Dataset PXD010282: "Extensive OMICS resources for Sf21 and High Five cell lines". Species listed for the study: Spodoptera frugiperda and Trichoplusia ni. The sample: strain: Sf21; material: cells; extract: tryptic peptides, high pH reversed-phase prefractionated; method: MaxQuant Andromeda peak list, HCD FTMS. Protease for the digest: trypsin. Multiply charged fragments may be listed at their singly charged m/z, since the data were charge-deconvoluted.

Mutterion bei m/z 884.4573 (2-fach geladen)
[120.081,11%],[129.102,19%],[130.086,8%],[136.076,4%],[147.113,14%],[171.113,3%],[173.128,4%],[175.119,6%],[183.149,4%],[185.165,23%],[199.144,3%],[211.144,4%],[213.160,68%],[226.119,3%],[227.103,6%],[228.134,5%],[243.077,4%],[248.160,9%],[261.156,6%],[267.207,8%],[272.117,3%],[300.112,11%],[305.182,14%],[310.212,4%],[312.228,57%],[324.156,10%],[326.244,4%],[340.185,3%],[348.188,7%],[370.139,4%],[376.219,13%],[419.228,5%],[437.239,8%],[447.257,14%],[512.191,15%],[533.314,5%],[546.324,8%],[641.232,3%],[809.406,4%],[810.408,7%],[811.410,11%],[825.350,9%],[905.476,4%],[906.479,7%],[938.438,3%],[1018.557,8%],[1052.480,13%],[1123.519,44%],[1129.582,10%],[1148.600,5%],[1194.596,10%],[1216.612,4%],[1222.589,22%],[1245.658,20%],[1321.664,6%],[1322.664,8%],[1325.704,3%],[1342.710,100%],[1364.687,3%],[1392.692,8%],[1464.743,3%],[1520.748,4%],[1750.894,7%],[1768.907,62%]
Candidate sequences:
* C(pyrocam)RPDEAILNAVVAAGTK (likely)
Measured neutral mass: 1766.900 Da
Labelled peaks:
y1-H2O: 129.10
y1-NH3: 130.09
y1: 147.11
y2: 248.16
a2: 272.12
b2: 300.11
y3: 305.18
y4: 376.22
y5: 447.26
b4: 512.19
y6: 546.32
b5: 641.23
b16++: 811.41
b7: 825.35
b8: 938.44
b9: 1052.48
b10: 1123.52
a11: 1194.60
b11: 1222.59
b12: 1321.66
b12 isotope: 1322.66
b13: 1392.69
b15: 1520.75